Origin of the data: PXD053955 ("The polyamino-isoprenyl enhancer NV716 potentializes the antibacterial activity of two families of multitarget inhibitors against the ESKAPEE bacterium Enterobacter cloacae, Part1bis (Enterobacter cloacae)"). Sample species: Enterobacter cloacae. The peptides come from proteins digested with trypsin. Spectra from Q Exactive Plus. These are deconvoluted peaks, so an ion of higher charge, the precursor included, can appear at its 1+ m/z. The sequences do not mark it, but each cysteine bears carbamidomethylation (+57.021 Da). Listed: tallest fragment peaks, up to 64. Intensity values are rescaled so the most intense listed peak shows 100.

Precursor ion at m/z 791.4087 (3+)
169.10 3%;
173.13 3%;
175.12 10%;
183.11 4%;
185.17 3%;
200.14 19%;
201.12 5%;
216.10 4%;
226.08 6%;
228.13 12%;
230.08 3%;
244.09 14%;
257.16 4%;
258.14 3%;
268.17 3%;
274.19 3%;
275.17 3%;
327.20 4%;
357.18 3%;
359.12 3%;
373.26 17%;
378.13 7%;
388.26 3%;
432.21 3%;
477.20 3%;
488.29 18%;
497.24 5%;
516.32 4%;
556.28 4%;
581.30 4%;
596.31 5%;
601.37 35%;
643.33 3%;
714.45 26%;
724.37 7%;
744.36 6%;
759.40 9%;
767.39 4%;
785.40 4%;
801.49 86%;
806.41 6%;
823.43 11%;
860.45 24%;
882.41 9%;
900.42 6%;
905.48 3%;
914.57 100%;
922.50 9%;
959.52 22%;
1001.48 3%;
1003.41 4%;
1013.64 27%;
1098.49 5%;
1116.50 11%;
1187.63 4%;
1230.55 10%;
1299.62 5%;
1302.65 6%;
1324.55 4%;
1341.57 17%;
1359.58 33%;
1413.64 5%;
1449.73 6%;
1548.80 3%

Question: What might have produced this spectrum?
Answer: ENLKNWDTDNEVLSLLDVVR 0.99

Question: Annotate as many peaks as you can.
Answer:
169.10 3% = none;
173.13 3% = internal LS-CO;
175.12 10% = y1+;
183.11 4% = internal LS-H2O;
185.17 3% = none;
200.14 19% = internal NL-CO;
201.12 5% = internal LS;
216.10 4% = a2+;
226.08 6% = b2-H2O+;
228.13 12% = internal NL;
230.08 3% = internal DN;
244.09 14% = b2+;
257.16 4% = y2-NH3+;
258.14 3% = none;
268.17 3% = none;
274.19 3% = y2+;
275.17 3% = none;
327.20 4% = none;
357.18 3% = b3+;
359.12 3% = internal DNE;
373.26 17% = y3+;
378.13 7% = none;
388.26 3% = none;
432.21 3% = none;
477.20 3% = none;
488.29 18% = y4+;
497.24 5% = none;
516.32 4% = none;
556.28 4% = none;
581.30 4% = b5-H2O+;
596.31 5% = none;
601.37 35% = y5+;
643.33 3% = none;
714.45 26% = y6+;
724.37 7% = none;
744.36 6% = none;
759.40 9% = none;
767.39 4% = b6-H2O+;
785.40 4% = b6+;
801.49 86% = y7+;
806.41 6% = none;
823.43 11% = none;
860.45 24% = none;
882.41 9% = b7-H2O+;
900.42 6% = b7+;
905.48 3% = none;
914.57 100% = y8+;
922.50 9% = none;
959.52 22% = none;
1001.48 3% = b8+;
1003.41 4% = none;
1013.64 27% = y9+;
1098.49 5% = b9-H2O+;
1116.50 11% = b9+;
1187.63 4% = none;
1230.55 10% = b10+;
1299.62 5% = none;
1302.65 6% = none;
1324.55 4% = none;
1341.57 17% = b11-H2O+;
1359.58 33% = b11+;
1413.64 5% = none;
1449.73 6% = none;
1548.80 3% = none